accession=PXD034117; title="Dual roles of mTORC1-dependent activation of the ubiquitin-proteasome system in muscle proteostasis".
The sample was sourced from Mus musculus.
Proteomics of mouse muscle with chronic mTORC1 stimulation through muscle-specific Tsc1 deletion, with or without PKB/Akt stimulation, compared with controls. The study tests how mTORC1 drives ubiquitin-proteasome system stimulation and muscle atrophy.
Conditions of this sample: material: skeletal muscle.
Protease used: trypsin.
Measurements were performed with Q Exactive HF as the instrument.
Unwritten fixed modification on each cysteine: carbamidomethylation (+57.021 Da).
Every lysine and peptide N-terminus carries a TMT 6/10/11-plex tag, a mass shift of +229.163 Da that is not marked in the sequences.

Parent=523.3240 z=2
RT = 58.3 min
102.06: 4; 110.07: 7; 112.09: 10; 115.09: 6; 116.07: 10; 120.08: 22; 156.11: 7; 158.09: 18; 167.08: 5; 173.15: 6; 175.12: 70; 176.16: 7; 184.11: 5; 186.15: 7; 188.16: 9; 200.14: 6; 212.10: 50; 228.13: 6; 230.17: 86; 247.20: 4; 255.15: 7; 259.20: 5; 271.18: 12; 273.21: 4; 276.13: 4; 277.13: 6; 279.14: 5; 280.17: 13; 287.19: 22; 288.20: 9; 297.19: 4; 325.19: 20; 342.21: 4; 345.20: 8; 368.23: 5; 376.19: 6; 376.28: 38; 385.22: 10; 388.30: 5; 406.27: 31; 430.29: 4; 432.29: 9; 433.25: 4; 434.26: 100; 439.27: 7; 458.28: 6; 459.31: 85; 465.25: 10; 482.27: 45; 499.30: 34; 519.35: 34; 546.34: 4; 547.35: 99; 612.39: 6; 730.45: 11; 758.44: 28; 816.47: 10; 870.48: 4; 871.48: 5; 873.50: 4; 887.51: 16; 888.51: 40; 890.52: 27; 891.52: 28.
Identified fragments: 175.12 (y_1), 288.20 (y_2), 499.30 (y_4), 612.39 (y_5), 287.19 (b_1), 434.26 (b_2), 547.35 (b_3), 758.44 (b_5), 158.09 (y_1-17), 271.18 (y_2-17), 385.22 (y_3-17), 482.27 (y_4-17), 259.20 (a_1), 406.27 (a_2), 519.35 (a_3), 730.45 (a_5), 184.11 (internal PN-28), 200.14 (internal NI-28), 212.10 (internal PN), 228.13 (internal NI), 325.19 (internal IPN), 112.09 (Imm-R-17), 120.08 (Imm-F), 230.17 (intact tag)
Putative IDs:
  GFIPNIR	confident, 99%
Monoisotopic mass: 1044.6283 Da; Mass error: +4.9 ppm; Matched intensity: 63%; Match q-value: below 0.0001; Precursor neutral mass: 1044.633 Da; Order taken from the database: P4-N5